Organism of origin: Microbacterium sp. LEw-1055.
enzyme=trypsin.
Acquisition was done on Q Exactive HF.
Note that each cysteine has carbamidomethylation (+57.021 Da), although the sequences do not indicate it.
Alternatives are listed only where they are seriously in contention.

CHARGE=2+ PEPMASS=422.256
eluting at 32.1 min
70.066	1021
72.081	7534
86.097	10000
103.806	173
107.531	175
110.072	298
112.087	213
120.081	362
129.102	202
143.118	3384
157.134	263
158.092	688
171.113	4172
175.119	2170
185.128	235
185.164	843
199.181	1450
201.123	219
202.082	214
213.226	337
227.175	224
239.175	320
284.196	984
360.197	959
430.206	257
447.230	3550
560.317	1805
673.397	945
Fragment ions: 175.119 -> y1 +R | 360.197 -> y4 +GGA | 447.230 -> y5 +S | 560.317 -> y6 +I | 673.397 -> y7 +L | 171.113 -> b2 +VA | 284.196 -> b3 +L | 158.092 -> y1-NH3 | 430.206 -> y5-NH3 | 143.118 -> a2 | 157.134 -> internal AL-CO | 185.128 -> internal AL | 199.181 -> internal LI-CO | 201.123 -> internal IS | 202.082 -> internal SGG | 227.175 -> internal LI | 72.081 -> immonium V | 86.097 -> immonium L/I | 112.087 -> immonium R-NH3
Plausible peptides: {"VALISGGAR": "99%"}
Modified residues: none
Chemical formula: C36H66N12O11
Bonds covered: 5 of 8
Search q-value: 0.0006